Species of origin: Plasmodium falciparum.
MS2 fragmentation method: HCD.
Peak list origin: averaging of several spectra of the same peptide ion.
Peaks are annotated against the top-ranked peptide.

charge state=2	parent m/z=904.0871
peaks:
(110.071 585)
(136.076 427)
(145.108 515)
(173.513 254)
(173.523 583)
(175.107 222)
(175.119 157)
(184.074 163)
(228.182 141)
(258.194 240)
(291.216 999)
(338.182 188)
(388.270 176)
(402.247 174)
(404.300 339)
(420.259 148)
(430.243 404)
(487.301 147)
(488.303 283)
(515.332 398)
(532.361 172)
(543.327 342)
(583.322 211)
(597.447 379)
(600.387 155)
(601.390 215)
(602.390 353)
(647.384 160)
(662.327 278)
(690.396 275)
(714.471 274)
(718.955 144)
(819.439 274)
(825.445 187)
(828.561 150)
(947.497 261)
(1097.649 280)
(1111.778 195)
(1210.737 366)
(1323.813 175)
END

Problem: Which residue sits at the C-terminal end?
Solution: Lysine, written K.

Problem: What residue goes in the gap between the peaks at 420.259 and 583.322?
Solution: They sit 163.063 apart, and that matches tyrosine (Y) (residue mass 163.063).

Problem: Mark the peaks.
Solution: 291.216: y1, 420.259: y2, 583.322: y3, 825.445: y5, 1097.649: y6, 1210.737: y7, 1323.813: y8, 718.955: y9(2+), 258.194: b1, 597.447: b4, 1111.778: b7, 402.247: y2-H2O, 515.332: internal IK[iTRAQ4plex]E, 136.076: imm Y, 145.108: cleaved tag

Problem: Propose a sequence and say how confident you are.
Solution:
* [iTRAQ4plex]-LLLIIK[iTRAQ4plex]EIYEK[iTRAQ4plex] - almost certain, 99%

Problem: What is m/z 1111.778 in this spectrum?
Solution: The identity of the m/z 1111.778 peak is b7: the first 7 residues (LLLIIKE), charge 1+.

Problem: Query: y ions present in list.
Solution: y1, y2, y3, y5, y6, y7, y8 and y9.

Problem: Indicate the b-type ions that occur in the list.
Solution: b1, b4 and b7.